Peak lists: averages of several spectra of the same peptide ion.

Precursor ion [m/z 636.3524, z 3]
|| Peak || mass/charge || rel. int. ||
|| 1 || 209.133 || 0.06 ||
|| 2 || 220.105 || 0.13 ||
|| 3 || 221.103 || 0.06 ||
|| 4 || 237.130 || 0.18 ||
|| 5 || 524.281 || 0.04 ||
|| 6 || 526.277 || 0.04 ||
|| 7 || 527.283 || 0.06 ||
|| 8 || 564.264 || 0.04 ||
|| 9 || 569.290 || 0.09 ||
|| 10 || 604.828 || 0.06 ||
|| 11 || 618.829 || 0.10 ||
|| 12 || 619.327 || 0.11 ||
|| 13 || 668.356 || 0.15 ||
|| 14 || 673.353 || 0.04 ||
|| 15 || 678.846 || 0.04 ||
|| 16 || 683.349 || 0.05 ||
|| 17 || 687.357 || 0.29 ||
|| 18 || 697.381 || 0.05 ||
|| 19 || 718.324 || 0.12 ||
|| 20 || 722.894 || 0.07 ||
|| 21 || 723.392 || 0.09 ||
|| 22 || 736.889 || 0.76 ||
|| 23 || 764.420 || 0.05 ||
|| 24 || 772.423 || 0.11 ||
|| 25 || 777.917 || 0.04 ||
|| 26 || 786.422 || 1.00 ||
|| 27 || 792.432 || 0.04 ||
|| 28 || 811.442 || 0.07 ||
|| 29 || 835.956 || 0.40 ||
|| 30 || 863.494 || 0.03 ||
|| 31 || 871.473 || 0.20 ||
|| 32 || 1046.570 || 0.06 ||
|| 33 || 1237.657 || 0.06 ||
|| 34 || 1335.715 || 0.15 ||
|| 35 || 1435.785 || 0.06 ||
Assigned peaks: y7 764.420; b2 237.130; b6 683.349; b9 1046.570; b12^2 687.357; b13^2 736.889; b14^2 786.422; b15^2 835.956; b16^2 871.473; a2 209.133; internal PTEVV 526.277
Suggested sequence: VHPTFTLLHPTEVVVAF
ID confidence: secure, 98%
Molecular formula: C92H139N21O23; Theoretical neutral mass: 1906.0353 Da; Residues whose order the peaks leave open: V1-H2, P3-T6, L7-H9, T11-E12

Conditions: The sample was sourced from Zea mays. Fragmentation type: CID.